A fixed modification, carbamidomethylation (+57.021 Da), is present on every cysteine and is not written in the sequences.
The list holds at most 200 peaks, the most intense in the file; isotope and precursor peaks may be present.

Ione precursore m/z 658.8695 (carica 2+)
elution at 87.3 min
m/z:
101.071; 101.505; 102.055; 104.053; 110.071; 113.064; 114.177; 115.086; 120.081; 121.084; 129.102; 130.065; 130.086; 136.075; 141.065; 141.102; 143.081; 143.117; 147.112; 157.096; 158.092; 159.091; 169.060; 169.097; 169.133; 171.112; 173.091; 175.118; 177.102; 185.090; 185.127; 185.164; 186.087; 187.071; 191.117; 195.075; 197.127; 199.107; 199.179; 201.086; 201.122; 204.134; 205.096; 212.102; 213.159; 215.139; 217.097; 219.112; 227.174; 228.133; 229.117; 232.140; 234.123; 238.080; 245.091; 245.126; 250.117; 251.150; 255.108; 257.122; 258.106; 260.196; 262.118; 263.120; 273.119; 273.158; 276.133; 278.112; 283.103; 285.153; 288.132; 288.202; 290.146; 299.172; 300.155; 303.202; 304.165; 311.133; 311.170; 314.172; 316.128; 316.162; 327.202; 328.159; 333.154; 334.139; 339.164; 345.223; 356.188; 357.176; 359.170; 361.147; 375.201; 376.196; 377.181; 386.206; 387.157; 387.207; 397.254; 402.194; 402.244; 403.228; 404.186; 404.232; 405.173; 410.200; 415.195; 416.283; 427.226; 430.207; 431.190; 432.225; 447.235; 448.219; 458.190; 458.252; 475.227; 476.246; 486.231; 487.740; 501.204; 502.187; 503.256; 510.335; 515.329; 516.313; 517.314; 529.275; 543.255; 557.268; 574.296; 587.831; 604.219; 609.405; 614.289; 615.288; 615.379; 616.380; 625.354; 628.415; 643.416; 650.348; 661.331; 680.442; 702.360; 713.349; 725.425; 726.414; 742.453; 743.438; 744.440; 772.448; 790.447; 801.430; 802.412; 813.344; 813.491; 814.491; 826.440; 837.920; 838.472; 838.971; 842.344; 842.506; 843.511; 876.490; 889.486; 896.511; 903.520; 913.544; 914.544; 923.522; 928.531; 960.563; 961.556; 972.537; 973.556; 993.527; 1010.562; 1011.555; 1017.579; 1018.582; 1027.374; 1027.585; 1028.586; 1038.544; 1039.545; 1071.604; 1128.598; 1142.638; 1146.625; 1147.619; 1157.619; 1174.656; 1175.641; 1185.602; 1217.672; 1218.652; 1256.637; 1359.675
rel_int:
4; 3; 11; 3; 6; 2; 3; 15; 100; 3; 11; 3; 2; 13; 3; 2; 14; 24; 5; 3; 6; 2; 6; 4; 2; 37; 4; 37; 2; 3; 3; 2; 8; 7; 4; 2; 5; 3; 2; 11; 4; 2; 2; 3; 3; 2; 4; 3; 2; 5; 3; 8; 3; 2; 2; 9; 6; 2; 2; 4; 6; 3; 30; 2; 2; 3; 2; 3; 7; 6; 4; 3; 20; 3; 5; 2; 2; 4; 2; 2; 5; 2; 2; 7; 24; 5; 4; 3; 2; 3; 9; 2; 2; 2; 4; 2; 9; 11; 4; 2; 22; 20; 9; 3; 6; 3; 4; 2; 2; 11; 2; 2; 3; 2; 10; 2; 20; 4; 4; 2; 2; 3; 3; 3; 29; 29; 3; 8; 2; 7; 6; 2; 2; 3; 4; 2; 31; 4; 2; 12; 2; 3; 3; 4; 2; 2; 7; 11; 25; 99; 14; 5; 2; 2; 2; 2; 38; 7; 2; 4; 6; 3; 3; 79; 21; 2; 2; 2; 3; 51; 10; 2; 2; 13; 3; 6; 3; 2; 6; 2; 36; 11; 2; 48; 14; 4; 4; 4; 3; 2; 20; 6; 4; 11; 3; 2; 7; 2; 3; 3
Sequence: AAFNAVQVLLDR (prob. 0.99)
Formula: C59H97N17O17 | Explained intensity: 55% | Bonds covered: 10 of 11 | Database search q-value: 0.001 | Protein: phosphoribosylformylglycinamidine synthase (AXG93_2015s1190, A0A176W4C9) | Protein's organism: Marchantia polymorpha | Neutral mass: 1315.724 Da | Order taken from the database: none
Marked peaks: 175.12: y1, 403.23: y3, 516.31: y4, 615.38: y5, 743.44: y6, 842.51: y7, 913.54: y8, 1174.66: y10, 587.83: y10(2+), 143.08: b2, 290.15: b3, 475.23: b5, 574.30: b6, 702.36: b7, 801.43: b8, 1027.59: b10, 158.09: y1-NH3, 273.12: y2-NH3, 386.21: y3-NH3, 725.43: y6-H2O, 726.41: y6-NH3, 1157.62: y10-NH3, 557.27: b6-NH3, 1010.56: b10-NH3, 115.09: a2, 447.24: a5, 650.35: precursor-NH3(2+), 143.12: int(AV-CO), 171.11: int(AV), 185.16: int(VL-CO), 186.09: int(NA), 191.12: int(AF-CO), 199.18: int(LL-CO), 201.12: int(LD-CO), 213.16: int(VL), 219.11: int(AF), 227.17: int(LL), 228.13: int(VQ), 229.12: int(LD), 234.12: int(FN-CO), 262.12: int(FN), 285.15: int(NAV), 299.17: int(AVQ), 327.20: int(VQV), 333.15: int(AFN), 432.23: int(FNAV), 101.07: imm Q, 120.08: imm F, 121.08: imm F isotope, 263.12: int(FN) isotope, 404.23: y3 isotope, 517.31: y4 isotope, 616.38: y5 isotope, 744.44: y6 isotope, 843.51: y7 isotope, 914.54: y8 isotope, 1028.59: b10 isotope

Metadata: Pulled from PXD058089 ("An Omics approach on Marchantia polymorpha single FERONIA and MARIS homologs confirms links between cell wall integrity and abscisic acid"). Sample source (organism): Marchantia polymorpha. Conditions of this sample: run type: fraction series; material: thallus with rhizoids; pooled conditions: Tak-1, Tak-2, Mpfer-1, Mpmri-1; extract: strong cation exchange fractionation; fraction: SCX fraction 8. Digestion was done with trypsin. Fragmentation was carried out by HCD, with Q Exactive Plus as the instrument.